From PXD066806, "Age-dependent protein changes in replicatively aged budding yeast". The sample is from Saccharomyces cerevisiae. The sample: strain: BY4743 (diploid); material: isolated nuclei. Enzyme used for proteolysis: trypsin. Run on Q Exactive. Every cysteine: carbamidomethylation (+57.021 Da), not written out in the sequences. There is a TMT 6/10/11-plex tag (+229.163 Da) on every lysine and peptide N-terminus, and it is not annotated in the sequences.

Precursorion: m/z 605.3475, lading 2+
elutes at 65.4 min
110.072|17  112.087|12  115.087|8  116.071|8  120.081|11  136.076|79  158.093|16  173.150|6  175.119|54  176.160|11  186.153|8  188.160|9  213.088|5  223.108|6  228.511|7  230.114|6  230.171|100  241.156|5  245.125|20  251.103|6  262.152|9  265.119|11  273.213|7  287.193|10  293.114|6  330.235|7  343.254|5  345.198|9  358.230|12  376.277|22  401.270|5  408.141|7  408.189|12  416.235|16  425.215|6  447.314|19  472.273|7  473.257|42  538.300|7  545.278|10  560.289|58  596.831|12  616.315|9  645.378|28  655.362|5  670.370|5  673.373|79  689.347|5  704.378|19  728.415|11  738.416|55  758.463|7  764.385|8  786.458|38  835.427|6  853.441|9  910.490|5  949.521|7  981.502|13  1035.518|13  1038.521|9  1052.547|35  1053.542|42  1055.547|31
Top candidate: ADEAFAK
Estimated probability: 60%
Neutral mass: 1208.680 Da
Peaks accounted for: 120.08 = imm. F | 230.17 = intact tag | 273.21 = a1 | 376.28 = y1 | 416.24 = b2 | 447.31 = y2 | 545.28 = b3 | 596.83 = parent-NH3^2 | 616.32 = b4